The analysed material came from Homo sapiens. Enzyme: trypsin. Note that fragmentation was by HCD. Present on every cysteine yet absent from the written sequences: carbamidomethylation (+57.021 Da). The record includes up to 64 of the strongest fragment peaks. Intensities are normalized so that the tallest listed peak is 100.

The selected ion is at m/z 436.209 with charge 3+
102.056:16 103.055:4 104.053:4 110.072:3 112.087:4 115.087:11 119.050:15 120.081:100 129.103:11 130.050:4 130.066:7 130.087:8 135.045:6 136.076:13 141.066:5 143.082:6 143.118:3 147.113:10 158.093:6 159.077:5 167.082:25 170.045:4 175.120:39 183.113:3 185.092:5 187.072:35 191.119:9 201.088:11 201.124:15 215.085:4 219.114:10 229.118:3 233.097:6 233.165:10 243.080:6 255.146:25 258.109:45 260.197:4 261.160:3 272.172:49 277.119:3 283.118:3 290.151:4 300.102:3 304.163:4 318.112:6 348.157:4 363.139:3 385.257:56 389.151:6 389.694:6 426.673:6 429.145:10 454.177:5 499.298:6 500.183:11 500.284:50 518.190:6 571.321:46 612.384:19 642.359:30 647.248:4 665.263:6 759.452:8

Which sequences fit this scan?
{"EMGEAFAADIPR": "almost certain, 99%"}

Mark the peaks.
102.056: a1, 104.053: Imm-M, 112.087: Imm-R-NH3, 115.087: int AA-CO, 120.081: Imm-F, 143.082: int AA, 158.093: y1-NH3, 159.077: int GE-CO, 175.120: y1, 187.072: int GE, 191.119: int AF-CO, 201.088: int EA, 201.124: int DI-CO, 219.114: int AF, 229.118: int DI, 233.097: a2, 243.080: b2-H2O, 255.146: y2-NH3, 258.109: int GEA, 272.172: y2, 290.151: int AFA, 300.102: b3-H2O, 318.112: b3, 348.157: int EAF, 385.257: y3, 389.151: int MGEA, 429.145: b4-H2O, 500.183: b5-H2O, 500.284: y4, 518.190: b5, 571.321: y5, 642.359: y6, 647.248: b6-H2O, 665.263: b6

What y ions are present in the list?
y1, y2, y3, y4, y5 and y6.

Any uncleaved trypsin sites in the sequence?
None present.

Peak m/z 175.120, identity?
Ion: y1. m/z: 175.120. Corresponds to the last residue (R), charge 1+.

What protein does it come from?
AP-2 complex subunit alpha-1 (AP2A1, O95782), residues 142 to 153.